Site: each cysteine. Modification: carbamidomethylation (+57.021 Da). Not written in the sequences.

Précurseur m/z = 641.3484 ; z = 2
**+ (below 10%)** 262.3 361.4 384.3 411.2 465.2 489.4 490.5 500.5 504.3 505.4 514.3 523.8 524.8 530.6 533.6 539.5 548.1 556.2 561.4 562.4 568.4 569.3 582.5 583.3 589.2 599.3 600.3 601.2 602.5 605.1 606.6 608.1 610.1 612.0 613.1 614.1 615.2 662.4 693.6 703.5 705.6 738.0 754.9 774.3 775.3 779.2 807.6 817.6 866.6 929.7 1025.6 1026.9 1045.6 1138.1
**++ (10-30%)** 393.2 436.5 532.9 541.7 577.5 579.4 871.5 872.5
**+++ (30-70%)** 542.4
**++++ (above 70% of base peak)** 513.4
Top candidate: GAAGPGPATIQVSR (prob. 0.99)
Molecular formula: C54H92N18O18
Monoisotopic mass: 1280.6837 Da
Error: -1.1 ppm
Cleavages seen: 9 of 13
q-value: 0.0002
Protein match: palmitoyl-CoA hydrolase (ACOT7, A0A8V0Z2X9)
Location: 5-18
Residues whose order the peaks leave open: G1-A2, P5-G6, P7-A8, S13-R14
Peaks accounted for:
262.3 → y2
361.4 → y3
393.2 → b6-H2O
411.2 → b6
436.5 → y8++
489.4 → y4
513.4 → y10++
532.9 → y11-H2O++
541.7 → y11++
561.4 → b8-H2O
577.5 → y12++
579.4 → b8
602.5 → y5
662.4 → b9-H2O
703.5 → y6
871.5 → y8
872.5 → y8 iso1
1025.6 → y10

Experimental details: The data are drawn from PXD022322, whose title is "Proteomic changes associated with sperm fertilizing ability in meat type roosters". organism=Gallus gallus. Sperm protein content of fertile (fertility above 70%) and subfertile (below 40%) meat-type roosters was compared by label-free GeLC-MS/MS. The aim was to find proteins linked to sperm fertilizing ability. The sample: material: spermatozoa. The protein sample was treated with trypsin for digestion. Run on LTQ Orbitrap Velos. The fragment scans are low resolution (about ±0.5 m/z).